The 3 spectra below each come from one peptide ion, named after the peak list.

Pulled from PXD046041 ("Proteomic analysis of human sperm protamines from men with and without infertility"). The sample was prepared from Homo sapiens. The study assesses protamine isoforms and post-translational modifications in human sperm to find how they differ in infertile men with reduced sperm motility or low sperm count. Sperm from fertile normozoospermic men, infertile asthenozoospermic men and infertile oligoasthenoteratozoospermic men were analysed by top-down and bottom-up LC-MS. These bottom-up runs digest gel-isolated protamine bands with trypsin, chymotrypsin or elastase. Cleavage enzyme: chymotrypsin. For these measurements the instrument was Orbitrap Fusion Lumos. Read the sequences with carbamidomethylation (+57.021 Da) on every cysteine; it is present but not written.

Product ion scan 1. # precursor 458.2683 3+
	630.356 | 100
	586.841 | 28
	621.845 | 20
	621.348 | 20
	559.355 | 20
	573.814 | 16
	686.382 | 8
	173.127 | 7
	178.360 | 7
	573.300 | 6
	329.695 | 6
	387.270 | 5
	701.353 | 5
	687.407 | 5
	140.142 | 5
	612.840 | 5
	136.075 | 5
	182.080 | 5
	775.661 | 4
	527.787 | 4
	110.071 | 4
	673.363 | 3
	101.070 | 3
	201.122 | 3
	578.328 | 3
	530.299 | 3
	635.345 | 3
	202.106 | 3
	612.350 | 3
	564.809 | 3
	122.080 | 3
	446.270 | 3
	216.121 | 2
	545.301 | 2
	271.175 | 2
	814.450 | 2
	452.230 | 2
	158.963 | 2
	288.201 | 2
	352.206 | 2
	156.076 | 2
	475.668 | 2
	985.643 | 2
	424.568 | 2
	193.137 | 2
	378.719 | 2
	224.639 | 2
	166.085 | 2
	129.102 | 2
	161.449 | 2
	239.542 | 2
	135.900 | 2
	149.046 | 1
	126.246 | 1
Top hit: ISSREIQTAVRL - 99%
Calculated mass: 1371.7834 Da
Precursor mass error: -0.2 ppm
Bond coverage: 8 of 11
Taxon: Homo sapiens
Peptide ends: one end was not made by the enzyme
Identified fragments:
mz,ion
101.07,immonium Q
173.13,a2
201.12,b2
271.18,y2-NH3
288.20,y2
387.27,y3
545.30,a5
559.36,y5
573.30,b5
578.33,y10-NH3(2+)
586.84,y10(2+)
612.35,b11-H2O(2+)
612.84,b11-NH3(2+)
621.35,b11(2+)
621.85,y11-NH3(2+)
630.36,y11(2+)
686.38,b6
687.41,y6
814.45,b7

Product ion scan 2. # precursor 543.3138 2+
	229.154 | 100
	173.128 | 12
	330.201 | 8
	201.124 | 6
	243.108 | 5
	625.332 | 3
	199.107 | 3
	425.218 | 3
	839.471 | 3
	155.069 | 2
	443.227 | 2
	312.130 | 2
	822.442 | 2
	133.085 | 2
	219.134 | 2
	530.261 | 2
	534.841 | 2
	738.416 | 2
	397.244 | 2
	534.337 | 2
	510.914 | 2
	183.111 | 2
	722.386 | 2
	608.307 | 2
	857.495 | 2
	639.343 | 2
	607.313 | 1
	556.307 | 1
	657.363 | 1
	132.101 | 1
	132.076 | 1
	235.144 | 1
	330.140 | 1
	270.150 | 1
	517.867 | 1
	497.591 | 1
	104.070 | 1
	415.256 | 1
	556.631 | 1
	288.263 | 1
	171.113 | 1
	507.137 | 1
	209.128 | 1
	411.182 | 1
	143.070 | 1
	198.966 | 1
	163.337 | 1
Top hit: TVNQSLLTPL - 99%
Calculated mass: 1084.6128 Da
Precursor mass error: +0.2 ppm
Bond coverage: 6 of 9
Peptide ends: one end was not made by the enzyme
Identified fragments:
mz,ion
132.10,y1
171.11,int(TP-CO)
173.13,a2
183.11,b2-H2O
199.11,int(TP)
201.12,b2
229.15,y2
243.11,int(NQ)
312.13,int(NQS-H2O)
330.14,int(NQS)
330.20,y3
415.26,int(SLLT)
425.22,b4-H2O
443.23,b4
530.26,b5
625.33,b6-H2O
738.42,b7-H2O
839.47,b8-H2O

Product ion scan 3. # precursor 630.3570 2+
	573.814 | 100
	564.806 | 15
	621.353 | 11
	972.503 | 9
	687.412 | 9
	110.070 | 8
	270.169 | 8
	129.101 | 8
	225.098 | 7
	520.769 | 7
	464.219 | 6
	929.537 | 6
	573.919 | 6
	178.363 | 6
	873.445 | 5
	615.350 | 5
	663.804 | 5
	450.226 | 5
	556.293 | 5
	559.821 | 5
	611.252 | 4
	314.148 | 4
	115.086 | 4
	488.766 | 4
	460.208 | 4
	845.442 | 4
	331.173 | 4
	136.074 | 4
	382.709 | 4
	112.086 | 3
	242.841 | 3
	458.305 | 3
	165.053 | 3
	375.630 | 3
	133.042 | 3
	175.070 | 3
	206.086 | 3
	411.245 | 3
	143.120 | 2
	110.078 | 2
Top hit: SSREIQTAVRL - 99%
Calculated mass: 1258.6993 Da
Precursor mass error: +0.1 ppm
Bond coverage: 8 of 10
Taxon: Homo sapiens
Peptide ends: one end was not made by the enzyme
Identified fragments:
mz,ion
112.09,immonium R-NH3
175.07,b2
314.15,b3-NH3
331.17,b3
458.31,y4
460.21,b4
556.29,b10-NH3(2+)
564.81,b10(2+)
621.35,prec-H2O(2+)
687.41,y6
845.44,a8
873.45,b8
929.54,y8
972.50,b9